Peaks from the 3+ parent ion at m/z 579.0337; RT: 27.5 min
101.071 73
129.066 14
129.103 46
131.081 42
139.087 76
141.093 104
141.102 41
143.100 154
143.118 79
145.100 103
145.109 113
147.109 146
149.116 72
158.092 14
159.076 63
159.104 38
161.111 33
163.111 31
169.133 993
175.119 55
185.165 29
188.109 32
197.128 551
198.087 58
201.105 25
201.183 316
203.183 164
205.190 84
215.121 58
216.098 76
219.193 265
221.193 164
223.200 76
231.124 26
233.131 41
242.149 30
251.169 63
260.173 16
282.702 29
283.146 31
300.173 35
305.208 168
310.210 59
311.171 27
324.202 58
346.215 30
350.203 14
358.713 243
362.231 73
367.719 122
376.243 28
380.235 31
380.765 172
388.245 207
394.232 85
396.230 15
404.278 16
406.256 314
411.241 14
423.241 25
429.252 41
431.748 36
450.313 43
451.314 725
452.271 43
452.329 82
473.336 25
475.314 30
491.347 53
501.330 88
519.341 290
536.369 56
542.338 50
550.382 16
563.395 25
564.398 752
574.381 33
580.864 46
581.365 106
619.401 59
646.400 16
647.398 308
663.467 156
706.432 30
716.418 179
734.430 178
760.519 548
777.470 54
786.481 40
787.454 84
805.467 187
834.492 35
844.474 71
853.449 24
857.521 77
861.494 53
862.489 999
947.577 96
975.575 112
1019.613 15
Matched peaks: 451.314 y1; 564.398 y2; 282.702 y2++; 663.467 y3; 760.519 y4; 380.765 y4++; 501.330 y7++; 406.256 b1; 519.341 b2; 647.398 b3; 734.430 b4; 805.467 b5; 862.489 b6; 975.575 b7; 716.418 b4-H2O; 787.454 b5-H2O; 844.474 b6-H2O; 491.347 a2; 619.401 a3; 706.432 a4; 777.470 a5; 834.492 a6; 947.577 a7; 129.066 AG internal; 131.081 SA-CO internal; 159.076 SA internal; 169.133 PV-CO internal; 197.128 PV internal; 198.087 QS-H2O internal; 216.098 QS internal; 242.149 LQ internal; 310.210 IPV internal; 101.071 imm Q; 305.208 cleaved tag
Peptide candidates:
1. [iTRAQ8plex]-TLQSAGIPVIK[iTRAQ8plex] (0.99)
Mods: an iTRAQ 8-plex tag on the N-terminus and an iTRAQ 8-plex tag on K11 | Calculated monoisotopic mass: 1734.0865 Da | Mass error: -4.1 ppm | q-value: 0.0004 | Protein: Bifunctional purine biosynthesis protein PurH (purH, B0JL55) | Position in protein: 39-49 | Measured neutral mass: 1734.079 Da

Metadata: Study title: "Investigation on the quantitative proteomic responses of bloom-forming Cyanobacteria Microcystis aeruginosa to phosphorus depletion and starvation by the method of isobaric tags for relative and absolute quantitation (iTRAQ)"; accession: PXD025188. Taxonomy: Microcystis aeruginosa. Recorded for this sample: strain: FACHB-905; material: cells; medium: BG-11 with varied phosphorus; time: 7 days; mixed conditions: phosphorus 5.4 mg/L (2 replicates), 0.054 mg/L (3 replicates), 0 mg/L (3 replicates); fraction: SCX fraction 5. Proteins were digested with trypsin. Mass spectrometer Q Exactive HF, fragmentation HCD.